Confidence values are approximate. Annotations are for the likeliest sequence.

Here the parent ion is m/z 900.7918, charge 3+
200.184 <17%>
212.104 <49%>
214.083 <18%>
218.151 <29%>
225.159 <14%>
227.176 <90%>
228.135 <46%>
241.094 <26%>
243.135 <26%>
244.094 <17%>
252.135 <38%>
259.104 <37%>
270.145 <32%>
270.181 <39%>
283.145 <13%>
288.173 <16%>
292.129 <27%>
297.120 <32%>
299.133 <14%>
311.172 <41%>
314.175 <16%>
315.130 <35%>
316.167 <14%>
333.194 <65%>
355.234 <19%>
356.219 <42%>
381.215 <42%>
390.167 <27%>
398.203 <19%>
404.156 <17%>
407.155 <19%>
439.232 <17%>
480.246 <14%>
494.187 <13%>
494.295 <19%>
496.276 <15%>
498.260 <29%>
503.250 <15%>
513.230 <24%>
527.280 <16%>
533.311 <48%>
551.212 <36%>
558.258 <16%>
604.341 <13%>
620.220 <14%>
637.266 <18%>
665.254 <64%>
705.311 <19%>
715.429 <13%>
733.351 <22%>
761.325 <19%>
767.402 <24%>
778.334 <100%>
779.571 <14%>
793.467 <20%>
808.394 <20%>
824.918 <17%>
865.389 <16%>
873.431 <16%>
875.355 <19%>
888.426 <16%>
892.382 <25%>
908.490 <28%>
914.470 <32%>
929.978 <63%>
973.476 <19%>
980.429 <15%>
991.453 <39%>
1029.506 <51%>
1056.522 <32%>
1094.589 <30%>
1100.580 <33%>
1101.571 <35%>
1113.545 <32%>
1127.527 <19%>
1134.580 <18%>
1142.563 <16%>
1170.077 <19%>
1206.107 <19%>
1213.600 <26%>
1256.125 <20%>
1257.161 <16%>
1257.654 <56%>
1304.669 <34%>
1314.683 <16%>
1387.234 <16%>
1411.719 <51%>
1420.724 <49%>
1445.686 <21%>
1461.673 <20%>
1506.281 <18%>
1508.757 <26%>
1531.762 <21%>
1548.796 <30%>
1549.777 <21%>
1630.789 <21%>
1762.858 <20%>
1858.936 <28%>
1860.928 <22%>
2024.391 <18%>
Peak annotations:
333.19,y(2)+ +WK
533.31,y(4)+ +SI
793.47,y(6)+ +FI
908.49,y(7)+ +D
1094.59,y(8)+ +K[Carboxymethyl]
1257.65,y(9)+ +Y
1420.72,y(10)+ +Y
1548.80,y(11)+ +Q
1858.94,y(14)+ +PNV
929.98,y(14)++
227.18,b(2)+ +LI
356.22,b(3)+ +E
316.17,y(2)-NH3+
1531.76,y(11)-NH3+
1134.58,b(11)-H2O+
888.43,b(15)-NH3++
297.12,internal EAN-H2O
299.13,internal SPN
311.17,internal PNV
315.13,internal EAN
398.20,internal SPNV
439.23,internal PNVQ
Ranked matches: {"LIEANVDSPNVQYYK[Carboxymethyl]DFISIWK": "fair"}
Measured neutral mass: 2699.354 Da

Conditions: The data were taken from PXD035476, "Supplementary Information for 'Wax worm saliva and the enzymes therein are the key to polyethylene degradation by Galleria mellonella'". Source organism: Galleria mellonella. Recorded for this sample: material: saliva; time: larva; medium: beeswax. Protein cleavage by trypsin. The instrument used was Q Exactive HF.